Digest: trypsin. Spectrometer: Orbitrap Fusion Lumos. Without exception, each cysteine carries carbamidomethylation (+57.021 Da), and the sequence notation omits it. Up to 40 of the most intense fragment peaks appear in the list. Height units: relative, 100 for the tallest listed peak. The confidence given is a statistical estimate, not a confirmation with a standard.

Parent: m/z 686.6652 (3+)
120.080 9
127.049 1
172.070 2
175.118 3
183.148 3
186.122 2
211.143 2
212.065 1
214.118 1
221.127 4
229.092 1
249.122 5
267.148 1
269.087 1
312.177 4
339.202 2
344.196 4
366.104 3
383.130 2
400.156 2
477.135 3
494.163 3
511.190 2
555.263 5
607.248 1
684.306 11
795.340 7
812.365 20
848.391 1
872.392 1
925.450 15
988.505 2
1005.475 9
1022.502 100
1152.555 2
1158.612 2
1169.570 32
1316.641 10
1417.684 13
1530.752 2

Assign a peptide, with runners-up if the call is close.
GNNNQITFFPLQENEHR (near certain)

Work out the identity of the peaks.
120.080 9 immonium F
127.049 1 unassigned
172.070 2 b2
175.118 3 y1
183.148 3 int PL-CO
186.122 2 unassigned
211.143 2 int PL
212.065 1 unassigned
214.118 1 unassigned
221.127 4 int TF-CO
229.092 1 int NN
249.122 5 int TF
267.148 1 unassigned
269.087 1 b3-NH3
312.177 4 y2
339.202 2 int PLQ
344.196 4 unassigned
366.104 3 unassigned
383.130 2 b4-NH3
400.156 2 b4
477.135 3 unassigned
494.163 3 unassigned
511.190 2 b5-NH3
555.263 5 y4
607.248 1 unassigned
684.306 11 y5
795.340 7 y6-NH3
812.365 20 y6
848.391 1 unassigned
872.392 1 b8-NH3
925.450 15 y7
988.505 2 unassigned
1005.475 9 y8-NH3
1022.502 100 y8
1152.555 2 y9-NH3
1158.612 2 unassigned
1169.570 32 y9
1316.641 10 y10
1417.684 13 y11
1530.752 2 y12

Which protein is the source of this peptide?
N5-carboxyaminoimidazole ribonucleotide synthase (purK, Q99V32), residues 199 to 215.

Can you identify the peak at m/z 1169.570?
The ion y9 gives the peak at m/z 1169.570; it corresponds to the last 9 residues (FPLQENEHR), charge 1+.

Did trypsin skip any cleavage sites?
It has none.